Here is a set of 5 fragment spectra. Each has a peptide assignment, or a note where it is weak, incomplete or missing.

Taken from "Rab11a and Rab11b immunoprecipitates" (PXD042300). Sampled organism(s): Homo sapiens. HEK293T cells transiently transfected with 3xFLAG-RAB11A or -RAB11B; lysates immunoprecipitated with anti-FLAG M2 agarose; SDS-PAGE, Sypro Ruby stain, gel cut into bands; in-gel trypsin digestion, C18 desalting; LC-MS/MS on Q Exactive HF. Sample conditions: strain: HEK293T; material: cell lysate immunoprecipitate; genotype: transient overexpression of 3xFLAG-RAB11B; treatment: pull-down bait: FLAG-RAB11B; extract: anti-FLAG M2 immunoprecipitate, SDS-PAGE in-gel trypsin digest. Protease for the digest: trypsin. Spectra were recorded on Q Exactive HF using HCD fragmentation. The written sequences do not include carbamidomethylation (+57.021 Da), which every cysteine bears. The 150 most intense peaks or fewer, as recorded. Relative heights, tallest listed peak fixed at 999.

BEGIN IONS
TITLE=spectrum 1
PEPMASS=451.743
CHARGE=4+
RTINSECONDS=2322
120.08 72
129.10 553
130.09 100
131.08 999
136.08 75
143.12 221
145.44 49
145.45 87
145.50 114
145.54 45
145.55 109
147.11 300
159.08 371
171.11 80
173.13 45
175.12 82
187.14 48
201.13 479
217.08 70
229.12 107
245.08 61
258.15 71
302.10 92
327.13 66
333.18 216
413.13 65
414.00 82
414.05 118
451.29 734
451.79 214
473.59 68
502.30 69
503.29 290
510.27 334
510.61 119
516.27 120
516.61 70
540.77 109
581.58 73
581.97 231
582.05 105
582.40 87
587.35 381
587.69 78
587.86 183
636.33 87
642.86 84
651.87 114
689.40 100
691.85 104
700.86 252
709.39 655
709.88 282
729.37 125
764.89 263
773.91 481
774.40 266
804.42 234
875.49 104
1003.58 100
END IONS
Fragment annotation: 129.10 is y1-H2O; 130.09 is y1-NH3; 131.08 is a2; 143.12 is internal-AV-CO; 147.11 is y1; 159.08 is b2; 171.11 is internal-AV; 173.13 is internal-IS-CO; 201.13 is internal-IS; 217.08 is internal-SE; 229.12 is internal-VE; 245.08 is internal-ED; 258.15 is b3; 302.10 is internal-DEG; 333.18 is y3; 502.30 is y9++; 516.27 is y14+++; 516.61 is y14+++ M+1; 587.35 is y11++; 642.86 is y12-H2O++; 651.87 is y12++; 700.86 is y13-NH3++; 709.39 is y13++; 764.89 is y14-H2O++; 773.91 is y14++; 774.40 is y14++ M+1; 875.49 is y8; 1003.58 is y9
Assignment: SAVEDEGLKGK[Dimethyl]ISEADK
P(correct): 75%
Close rivals: SAVEDEGLK[Dimethyl]GKISEADK (5%)
The doubt is over which residue is modified.

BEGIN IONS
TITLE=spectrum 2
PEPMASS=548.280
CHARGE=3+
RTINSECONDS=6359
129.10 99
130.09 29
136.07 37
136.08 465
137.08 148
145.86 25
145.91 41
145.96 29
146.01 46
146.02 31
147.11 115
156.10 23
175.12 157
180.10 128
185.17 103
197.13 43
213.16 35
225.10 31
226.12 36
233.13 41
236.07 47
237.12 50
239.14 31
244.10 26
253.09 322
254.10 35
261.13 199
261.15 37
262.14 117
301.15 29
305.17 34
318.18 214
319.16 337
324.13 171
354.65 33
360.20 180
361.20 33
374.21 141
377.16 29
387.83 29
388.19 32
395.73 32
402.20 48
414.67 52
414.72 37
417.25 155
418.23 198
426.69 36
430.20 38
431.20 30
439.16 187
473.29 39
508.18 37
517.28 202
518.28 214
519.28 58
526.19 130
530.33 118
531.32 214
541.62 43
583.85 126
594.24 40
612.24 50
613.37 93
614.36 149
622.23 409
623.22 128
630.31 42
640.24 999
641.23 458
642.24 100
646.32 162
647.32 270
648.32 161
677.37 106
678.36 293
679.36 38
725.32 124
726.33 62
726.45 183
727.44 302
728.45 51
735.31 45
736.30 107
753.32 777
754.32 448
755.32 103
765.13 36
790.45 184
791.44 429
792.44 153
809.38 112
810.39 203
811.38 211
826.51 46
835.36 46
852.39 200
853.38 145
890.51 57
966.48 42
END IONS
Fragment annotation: 129.10 is y1-H2O; 130.09 is y1-NH3; 147.11 is y1; 185.17 is internal-IV-CO; 213.16 is internal-IV; 225.10 is a2; 233.13 is internal-IM[Oxidation]-CO; 253.09 is b2; 254.10 is b2 M+1; 261.13 is internal-IM[Oxidation]; 262.14 is y2; 301.15 is y3-H2O; 319.16 is y3; 324.13 is b3; 360.20 is internal-VIM[Oxidation]; 361.20 is internal-VIM[Oxidation] M+1; 374.21 is internal-IM[Oxidation]L; 377.16 is b7++; 418.23 is y4; 426.69 is b8++; 439.16 is b4; 508.18 is b5-H2O; 526.19 is b5; 531.32 is y5; 612.24 is a6; 614.36 is y6-CH4SO; 622.23 is b6-H2O; 640.24 is b6; 678.36 is y6; 679.36 is y6 M+1; 725.32 is a7; 726.33 is a7 M+1; 727.44 is y7-CH4SO; 728.45 is y7-CH4SO M+1; 735.31 is b7-H2O; 736.30 is b7-NH3; 753.32 is b7; 754.32 is b7 M+1; 755.32 is b7 M+2; 791.44 is y7; 792.44 is y7 M+1; 826.51 is y8-CH4SO; 835.36 is b8-NH3; 852.39 is b8; 890.51 is y8
Assignment: DHADSNIVIM[Oxidation]LVGN[Deamidated]K
P(correct): 95%
Matched intensity: 58%; Cleavages seen: 13 of 14; Order not fixed by the main ion series: D1-H2

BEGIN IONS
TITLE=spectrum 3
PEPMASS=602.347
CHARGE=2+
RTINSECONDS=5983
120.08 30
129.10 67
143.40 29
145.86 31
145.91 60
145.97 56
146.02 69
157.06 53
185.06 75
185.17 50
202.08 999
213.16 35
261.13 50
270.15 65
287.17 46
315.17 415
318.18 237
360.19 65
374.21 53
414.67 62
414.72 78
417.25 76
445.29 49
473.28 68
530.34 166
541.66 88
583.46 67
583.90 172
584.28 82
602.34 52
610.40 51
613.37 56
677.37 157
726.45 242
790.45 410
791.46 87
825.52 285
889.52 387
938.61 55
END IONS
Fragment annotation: 129.10 is y1-H2O; 185.06 is b2-NH3; 185.17 is internal-IV-CO; 202.08 is b2; 213.16 is internal-IV; 261.13 is internal-IM[Oxidation]; 287.17 is a3; 315.17 is b3; 318.18 is y3; 360.19 is internal-VIM[Oxidation]; 374.21 is internal-IM[Oxidation]L; 417.25 is y4; 473.28 is internal-IVIM[Oxidation]; 530.34 is y5; 602.34 is prec++; 613.37 is y6-CH4SO; 677.37 is y6; 726.45 is y7-CH4SO; 790.45 is y7; 791.46 is y7 M+1; 825.52 is y8-CH4SO; 889.52 is y8; 938.61 is y9-CH4SO
Assignment: SNIVIM[Oxidation]LVGNK
P(correct): 99%
Matched intensity: 80%; Cleavages seen: 7 of 10; Specificity: one end was not made by the enzyme; Order not fixed by the main ion series: S1-N2, G9-K11

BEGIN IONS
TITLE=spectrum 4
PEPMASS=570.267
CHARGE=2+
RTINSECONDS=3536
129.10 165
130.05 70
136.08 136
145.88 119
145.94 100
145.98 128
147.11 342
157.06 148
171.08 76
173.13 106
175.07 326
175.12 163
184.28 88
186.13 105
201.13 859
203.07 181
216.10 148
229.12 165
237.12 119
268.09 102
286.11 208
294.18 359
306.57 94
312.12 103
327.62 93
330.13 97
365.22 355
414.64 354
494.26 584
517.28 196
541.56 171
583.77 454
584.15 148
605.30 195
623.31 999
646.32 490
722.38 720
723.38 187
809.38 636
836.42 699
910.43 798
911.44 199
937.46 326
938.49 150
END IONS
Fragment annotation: 129.10 is y1-H2O; 147.11 is y1; 175.07 is a2; 201.13 is internal-VE-CO; 203.07 is b2; 216.10 is internal-TN; 229.12 is internal-VE; 286.11 is b3-H2O; 294.18 is y2; 312.12 is internal-EEA-H2O; 330.13 is internal-EEA; 365.22 is y3; 494.26 is y4; 605.30 is y5-H2O; 623.31 is y5; 722.38 is y6; 723.38 is y6 M+1; 836.42 is y7; 937.46 is y8
Assignment: DSTNVEEAFK
P(correct): 99%
Matched intensity: 57%; Cleavages seen: 8 of 9; Specificity: one end was not made by the enzyme; Order not fixed by the main ion series: D1-S2

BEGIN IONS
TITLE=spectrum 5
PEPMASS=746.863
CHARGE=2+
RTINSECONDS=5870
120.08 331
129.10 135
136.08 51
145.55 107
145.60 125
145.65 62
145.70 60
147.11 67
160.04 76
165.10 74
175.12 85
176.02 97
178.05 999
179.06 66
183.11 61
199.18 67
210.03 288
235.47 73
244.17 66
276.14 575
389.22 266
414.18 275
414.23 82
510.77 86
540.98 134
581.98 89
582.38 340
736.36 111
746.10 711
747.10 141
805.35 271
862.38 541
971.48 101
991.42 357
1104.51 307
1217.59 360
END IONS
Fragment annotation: 120.08 is imm. F; 175.12 is y1; 276.14 is b2; 389.22 is b3; 805.35 is y7; 862.38 is y8; 991.42 is y9; 1104.51 is y10; 1217.59 is y11
Assignment: FQLLEGPPESM[Dioxidation]GR
P(correct): 80%